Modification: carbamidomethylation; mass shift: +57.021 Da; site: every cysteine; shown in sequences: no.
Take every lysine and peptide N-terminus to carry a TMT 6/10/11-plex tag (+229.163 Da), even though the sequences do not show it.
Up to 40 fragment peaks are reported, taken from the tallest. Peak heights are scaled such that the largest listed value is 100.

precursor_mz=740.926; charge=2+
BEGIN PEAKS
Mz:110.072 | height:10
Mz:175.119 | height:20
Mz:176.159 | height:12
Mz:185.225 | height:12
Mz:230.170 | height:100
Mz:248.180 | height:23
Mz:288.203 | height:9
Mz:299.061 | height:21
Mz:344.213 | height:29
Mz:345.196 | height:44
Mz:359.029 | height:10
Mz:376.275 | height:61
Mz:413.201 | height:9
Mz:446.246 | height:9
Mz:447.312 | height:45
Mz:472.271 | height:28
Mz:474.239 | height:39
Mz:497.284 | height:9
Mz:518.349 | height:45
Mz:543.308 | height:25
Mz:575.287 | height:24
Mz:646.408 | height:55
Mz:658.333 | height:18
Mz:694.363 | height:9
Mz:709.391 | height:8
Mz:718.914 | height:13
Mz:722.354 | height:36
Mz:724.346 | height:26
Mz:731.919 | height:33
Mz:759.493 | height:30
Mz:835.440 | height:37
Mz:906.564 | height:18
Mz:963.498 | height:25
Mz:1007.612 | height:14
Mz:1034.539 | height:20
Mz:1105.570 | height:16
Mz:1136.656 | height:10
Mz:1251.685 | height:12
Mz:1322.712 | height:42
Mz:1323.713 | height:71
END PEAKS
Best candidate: DETFIQAAK (0.99)
Formula: C61[13C]8H111N13[15N]2O20; Monoisotopic mass: 1479.8339 Da; Explained intensity: 62%; Bond coverage: 8 of 8; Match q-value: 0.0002; Taxon: Oceanidesulfovibrio marinus; Precursor neutral mass: 1479.837 Da; Order not fixed by the main ion series: none
Fragment matches: {"230.170": "intact tag", "376.275": "y1", "646.408": "y4", "447.312": "y2", "518.349": "y3", "345.196": "b1", "474.239": "b2", "835.440": "b5", "722.354": "b4", "731.919": "prec-H2O++", "759.493": "y5", "963.498": "b6", "575.287": "b3", "1034.539": "b7", "906.564": "y6", "1105.570": "b8", "1007.612": "y7", "1136.656": "y8", "694.363": "a4", "446.246": "a2"}

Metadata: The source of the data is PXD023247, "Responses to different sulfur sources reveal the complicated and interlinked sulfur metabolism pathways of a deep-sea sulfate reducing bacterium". Sample origin: Oceanidesulfovibrio marinus. Sample conditions: run type: fraction series; strain: CS1; material: cells. Proteins were proteolysed with trypsin. MS/MS on Q Exactive Plus, fragmentation by HCD.